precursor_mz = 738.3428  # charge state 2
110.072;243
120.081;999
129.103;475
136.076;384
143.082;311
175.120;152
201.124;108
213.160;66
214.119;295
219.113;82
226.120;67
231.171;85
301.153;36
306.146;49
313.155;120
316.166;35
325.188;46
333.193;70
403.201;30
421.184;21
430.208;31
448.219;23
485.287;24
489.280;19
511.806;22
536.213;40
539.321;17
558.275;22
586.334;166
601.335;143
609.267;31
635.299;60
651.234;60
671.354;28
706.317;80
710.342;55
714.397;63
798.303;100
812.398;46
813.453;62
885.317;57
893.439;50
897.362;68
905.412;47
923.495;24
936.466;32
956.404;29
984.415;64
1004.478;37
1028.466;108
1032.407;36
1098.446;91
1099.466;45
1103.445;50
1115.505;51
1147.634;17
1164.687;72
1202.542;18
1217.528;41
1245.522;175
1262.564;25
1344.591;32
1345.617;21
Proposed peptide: AAAFSPADHDDFVI
P(correct): 0.99
Formula: C67H94N16O22 | Calculated monoisotopic mass: 1474.6729 Da | Error: -1.2 ppm | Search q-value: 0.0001 | Measured neutral mass: 1474.671 Da
Peak labels:
m/z 120.081: imm(F)
m/z 143.082: b2
m/z 214.119: b3
m/z 110.072: imm(H)
m/z 1245.522: b12
m/z 1028.466: y9
m/z 1098.446: b11
m/z 231.171: y2
m/z 219.113: internal AF
m/z 213.160: y2-H2O
m/z 651.234: internal PADHDD
m/z 1115.505: y10
m/z 306.146: internal AFS
m/z 1217.528: a12
m/z 536.213: internal PADHD
m/z 1344.591: b13
m/z 430.208: b5-H2O
m/z 403.201: internal AFSP
m/z 1262.564: y11
m/z 448.219: b5
m/z 421.184: internal PADH
Further peaks fit a co-eluting peptide: FFDHSGTLVMDAYEPEISR, charge 3, m/z 738.68; its peaks: y1 175.120, y5 601.335, y7 893.439, b8 905.412, b9 1004.478

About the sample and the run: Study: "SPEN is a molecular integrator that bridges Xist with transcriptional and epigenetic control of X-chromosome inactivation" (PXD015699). The material is from Mus musculus. Conditions of this sample: material: nuclear extract; extract: GFP-trap immunoprecipitate. Digestion was done with trypsin. Acquisition details: instrument Q Exactive HF-X, fragmentation HCD.